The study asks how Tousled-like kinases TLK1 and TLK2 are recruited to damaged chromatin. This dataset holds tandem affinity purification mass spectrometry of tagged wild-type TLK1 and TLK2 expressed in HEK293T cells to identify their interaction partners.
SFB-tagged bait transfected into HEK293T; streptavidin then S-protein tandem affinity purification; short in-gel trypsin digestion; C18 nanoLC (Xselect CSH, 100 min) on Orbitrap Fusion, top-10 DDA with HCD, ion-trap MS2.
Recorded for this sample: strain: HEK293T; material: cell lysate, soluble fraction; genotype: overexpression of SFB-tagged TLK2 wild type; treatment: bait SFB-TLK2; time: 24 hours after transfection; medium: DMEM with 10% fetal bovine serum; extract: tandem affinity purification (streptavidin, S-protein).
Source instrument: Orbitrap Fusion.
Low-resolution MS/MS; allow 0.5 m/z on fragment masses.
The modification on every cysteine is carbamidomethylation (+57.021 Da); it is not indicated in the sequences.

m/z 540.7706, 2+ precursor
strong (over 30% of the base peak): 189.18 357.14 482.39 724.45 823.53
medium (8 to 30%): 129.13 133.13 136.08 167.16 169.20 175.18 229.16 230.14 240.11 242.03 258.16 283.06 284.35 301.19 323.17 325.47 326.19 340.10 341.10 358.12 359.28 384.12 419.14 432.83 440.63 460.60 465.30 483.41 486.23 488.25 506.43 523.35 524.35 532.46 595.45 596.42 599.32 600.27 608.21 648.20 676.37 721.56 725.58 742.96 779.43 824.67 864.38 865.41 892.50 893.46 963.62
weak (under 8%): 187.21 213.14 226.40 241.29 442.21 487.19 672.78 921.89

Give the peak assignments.
189.18 is y(2) | 724.45 is y(6) | 357.14 is b(4) | 892.50 is b(8) | 963.62 is b(9) | 465.30 is y(4)-H2O | 167.16 is b(2)-H2O | 442.21 is a(5) | 725.58 is y(6) iso1 | 893.46 is b(8) iso1

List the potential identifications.
#1 ALGDLQLT[+79.9663]AV (95%)